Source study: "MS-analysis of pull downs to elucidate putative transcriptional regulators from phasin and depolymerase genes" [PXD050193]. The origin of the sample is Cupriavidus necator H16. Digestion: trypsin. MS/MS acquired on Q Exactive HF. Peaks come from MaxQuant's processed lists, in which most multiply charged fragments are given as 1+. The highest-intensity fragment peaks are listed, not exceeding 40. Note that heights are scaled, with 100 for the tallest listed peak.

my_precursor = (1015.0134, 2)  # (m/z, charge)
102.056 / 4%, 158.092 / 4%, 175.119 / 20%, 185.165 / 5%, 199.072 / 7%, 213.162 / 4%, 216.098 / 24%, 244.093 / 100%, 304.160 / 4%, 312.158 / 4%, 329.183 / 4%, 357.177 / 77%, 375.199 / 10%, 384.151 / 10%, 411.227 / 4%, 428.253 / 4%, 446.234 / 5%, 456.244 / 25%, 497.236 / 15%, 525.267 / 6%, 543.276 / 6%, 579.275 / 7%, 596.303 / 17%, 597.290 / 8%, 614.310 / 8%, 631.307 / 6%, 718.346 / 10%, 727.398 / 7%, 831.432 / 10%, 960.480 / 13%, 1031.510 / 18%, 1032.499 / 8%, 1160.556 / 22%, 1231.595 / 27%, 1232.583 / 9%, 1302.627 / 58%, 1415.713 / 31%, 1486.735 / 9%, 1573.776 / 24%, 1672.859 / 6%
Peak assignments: 175.119 y1 +R, 304.160 y2 +E, 375.199 y3 +A, 446.234 y4 +A, 631.307 y6 +NA, 718.346 y7 +S, 831.432 y8 +L, 960.480 y9 +E, 1031.510 y10 +A, 1160.556 y11 +E, 1231.595 y12 +A, 1302.627 y13 +A, 1415.713 y14 +I, 1486.735 y15 +A, 1573.776 y16 +S, 1672.859 y17 +V, 244.093 b2 +[Carbamidomethyl]-GE, 357.177 b3 +L, 456.244 b4 +V, 543.276 b5 +S, 614.310 b6 +A, 727.398 b7 +I, 158.092 y1-NH3, 525.267 b5-H2O, 596.303 b6-H2O, 216.098 a2, 329.183 a3, 428.253 a4, 185.165 internal LV-CO, 213.162 internal LV, 102.056 immonium E
Peptide candidates:
  [Carbamidomethyl]-GELVSAIAAEAELSNAAAER: 0.65
  GE[Carbamidomethyl]LVSAIAAEAELSNAAAER: 0.05
Measured neutral mass: 2028.012 Da